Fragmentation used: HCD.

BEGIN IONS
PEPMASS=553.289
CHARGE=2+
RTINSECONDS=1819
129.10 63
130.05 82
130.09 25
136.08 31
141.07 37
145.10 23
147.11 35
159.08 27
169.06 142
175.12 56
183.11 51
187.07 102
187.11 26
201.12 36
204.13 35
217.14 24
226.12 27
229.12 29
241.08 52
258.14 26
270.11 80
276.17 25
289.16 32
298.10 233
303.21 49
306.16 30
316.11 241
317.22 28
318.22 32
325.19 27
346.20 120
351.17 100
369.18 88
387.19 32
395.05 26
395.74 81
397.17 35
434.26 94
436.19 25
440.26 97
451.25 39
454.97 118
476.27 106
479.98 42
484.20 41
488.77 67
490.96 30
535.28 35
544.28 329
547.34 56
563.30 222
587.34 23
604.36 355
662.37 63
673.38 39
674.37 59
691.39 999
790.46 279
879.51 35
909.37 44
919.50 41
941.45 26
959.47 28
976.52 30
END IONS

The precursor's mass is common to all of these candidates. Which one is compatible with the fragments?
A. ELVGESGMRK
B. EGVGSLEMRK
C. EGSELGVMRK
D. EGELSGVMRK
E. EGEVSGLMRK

Answer E: EGEVSGLMRK. Count the b and y ions that match: 6 for A, 9 for B, 8 for C, 11 for D and 15 for E.

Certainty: 0.99
Marked peaks:
- y1-H2O, 129.10
- y1-NH3, 130.09
- y1, 147.11
- a2, 159.08
- b2-H2O, 169.06
- b2, 187.07
- internal-VS, 187.11
- internal-EV-CO, 201.12
- internal-EV, 229.12
- internal-SGL, 258.14
- b3-H2O, 298.10
- y2, 303.21
- b3, 316.11
- y6^2+, 346.20
- y7^2+, 395.74
- b4-H2O, 397.17
- y3, 434.26
- y8-H2O^2+, 451.25
- b5-H2O, 484.20
- y9^2+, 488.77
- p-H2O^2+, 544.28
- y4, 547.34
- y5-NH3, 587.34
- y5, 604.36
- y6-H2O, 673.38
- y6-NH3, 674.37
- y6, 691.39
- y7, 790.46
- y8, 919.50
- b9-H2O, 941.45
- b9, 959.47
- y9, 976.52